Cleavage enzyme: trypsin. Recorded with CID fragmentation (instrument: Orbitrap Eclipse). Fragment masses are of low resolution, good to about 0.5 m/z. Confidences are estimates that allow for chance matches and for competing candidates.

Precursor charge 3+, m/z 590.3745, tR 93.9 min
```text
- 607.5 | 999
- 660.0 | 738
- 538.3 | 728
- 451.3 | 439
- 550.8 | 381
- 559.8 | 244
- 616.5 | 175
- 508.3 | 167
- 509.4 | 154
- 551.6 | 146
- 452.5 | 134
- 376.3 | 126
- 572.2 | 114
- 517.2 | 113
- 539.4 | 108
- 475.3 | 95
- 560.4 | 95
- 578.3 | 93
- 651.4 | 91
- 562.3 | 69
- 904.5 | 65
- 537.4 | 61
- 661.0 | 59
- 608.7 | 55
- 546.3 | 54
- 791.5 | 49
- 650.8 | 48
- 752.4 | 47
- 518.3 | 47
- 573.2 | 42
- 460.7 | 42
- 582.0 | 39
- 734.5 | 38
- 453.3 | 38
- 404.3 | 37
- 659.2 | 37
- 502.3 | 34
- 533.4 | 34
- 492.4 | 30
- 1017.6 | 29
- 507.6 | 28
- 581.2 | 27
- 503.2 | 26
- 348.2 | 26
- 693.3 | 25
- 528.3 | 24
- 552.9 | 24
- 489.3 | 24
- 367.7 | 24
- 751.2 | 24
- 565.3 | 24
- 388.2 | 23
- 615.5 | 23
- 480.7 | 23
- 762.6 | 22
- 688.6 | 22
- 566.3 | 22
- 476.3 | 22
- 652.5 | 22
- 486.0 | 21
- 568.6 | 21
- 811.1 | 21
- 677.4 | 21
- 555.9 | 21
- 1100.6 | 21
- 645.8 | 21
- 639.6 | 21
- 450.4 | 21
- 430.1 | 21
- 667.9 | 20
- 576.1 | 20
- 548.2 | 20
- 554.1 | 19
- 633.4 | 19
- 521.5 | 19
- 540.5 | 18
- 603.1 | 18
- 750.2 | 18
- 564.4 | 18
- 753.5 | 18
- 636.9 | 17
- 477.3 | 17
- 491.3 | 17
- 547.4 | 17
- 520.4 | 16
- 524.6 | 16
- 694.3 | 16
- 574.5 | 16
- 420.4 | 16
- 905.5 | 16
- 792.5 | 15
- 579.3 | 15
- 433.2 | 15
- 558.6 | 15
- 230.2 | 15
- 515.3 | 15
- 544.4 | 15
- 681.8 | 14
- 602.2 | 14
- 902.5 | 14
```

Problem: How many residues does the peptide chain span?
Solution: The peptide has 10 residues.

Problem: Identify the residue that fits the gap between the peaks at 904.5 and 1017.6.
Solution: They sit 113.1 apart, and that matches leucine or isoleucine (L/I) (residue mass 113.1).

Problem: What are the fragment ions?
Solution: y1 451.3; y2 538.3; y3 651.4; y4 752.4; b2 565.3; b4 791.5; b5 904.5; b6 1017.6; b7++ 559.8; b8++ 616.5; y4-H2O 734.5; b7-H2O++ 550.8; b8-H2O++ 607.5; a2 537.4; y1 13C 452.5; y2 13C 539.4; y3 13C 652.5; y4 13C 753.5; b4 13C 792.5; b5 13C 905.5

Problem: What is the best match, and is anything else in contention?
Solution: [TMTpro]-FLPEIITLSK[TMTpro]
Conf.: very strong